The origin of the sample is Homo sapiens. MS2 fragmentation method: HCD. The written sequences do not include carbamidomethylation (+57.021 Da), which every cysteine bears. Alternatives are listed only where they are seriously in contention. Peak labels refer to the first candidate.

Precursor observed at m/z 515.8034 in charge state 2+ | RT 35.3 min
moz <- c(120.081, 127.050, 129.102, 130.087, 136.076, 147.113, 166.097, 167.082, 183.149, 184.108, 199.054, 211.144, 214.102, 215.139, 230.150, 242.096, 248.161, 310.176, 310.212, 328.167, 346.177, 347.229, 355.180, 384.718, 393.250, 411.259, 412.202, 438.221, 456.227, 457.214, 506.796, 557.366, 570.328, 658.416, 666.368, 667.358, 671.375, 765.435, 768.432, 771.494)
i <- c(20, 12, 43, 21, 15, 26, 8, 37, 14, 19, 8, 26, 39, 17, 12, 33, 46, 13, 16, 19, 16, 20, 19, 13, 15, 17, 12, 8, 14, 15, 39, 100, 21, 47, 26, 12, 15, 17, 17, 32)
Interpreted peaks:
147.11: y_1
248.16: y_2
347.23: y_3
557.37: y_5
658.42: y_6
771.49: y_7
129.10: y_1-H2O
130.09: y_1-NH3
230.15: y_2-H2O
242.10: b_2-H2O
355.18: b_3-H2O
456.23: b_4-H2O
457.21: b_4-NH3
666.37: b_6-H2O
765.44: b_7-H2O
506.80: precursor-H2O++
183.15: int(PL-CO)
211.14: int(PL)
215.14: int(IT)
310.21: int(PLV)
328.17: int(MIT-H2O)
346.18: int(MIT)
411.26: int(TPLV)
Putative peptide: QMITPLVTK [secure, 99%]
Mods: none
Monoisotopic mass: 1029.5893 Da
Precursor mass error: +2.9 ppm
Protein: Guanidinoacetate N-methyltransferase (GAMT, Q14353)
Residues: 227-235
Protein's organism: Homo sapiens
Measured neutral mass: 1029.592 Da
Stretches of unproven order: Q1-M2, P5-L6